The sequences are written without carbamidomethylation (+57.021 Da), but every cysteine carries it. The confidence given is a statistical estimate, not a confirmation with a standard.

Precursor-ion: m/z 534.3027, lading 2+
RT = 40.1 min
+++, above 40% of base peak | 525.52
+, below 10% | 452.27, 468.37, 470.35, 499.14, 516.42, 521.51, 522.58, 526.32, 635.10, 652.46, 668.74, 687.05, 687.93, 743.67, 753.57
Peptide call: QWTAIHLAK
Confidence: almost certain, 98%
Modified residues: none | Matched intensity: 77% | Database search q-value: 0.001 | Source protein: Lipid II isoglutaminyl synthase (glutamine-hydrolyzing) subunit MurT (murT, A0A0H3JUU7) | Location: 3-11 | Species: Staphylococcus aureus | Precursor neutral mass: 1066.591 Da | Order not fixed by the main ion series: Q1-W2, T3-I5, H6-K9
Interpreted peaks: precursor-H2O²⁺ (525.52); y7 (753.57); y4 (468.37)

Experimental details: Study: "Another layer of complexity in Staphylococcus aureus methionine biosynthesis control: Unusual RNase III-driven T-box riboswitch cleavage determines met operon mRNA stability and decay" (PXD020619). The sample was sourced from Staphylococcus aureus subsp. aureus str. Newman. Sample details: strain: Newman; material: cells; medium: chemically defined medium without methionine; treatment: methionine addition after methionine deprivation; dose: 10 mM methionine; time: 240 min after methionine addition; method: Orbitrap Elite, label-free. Protein digestion was performed with trypsin. How were the ions fragmented? By CID. Low-resolution MS/MS; allow 0.5 m/z on fragment masses.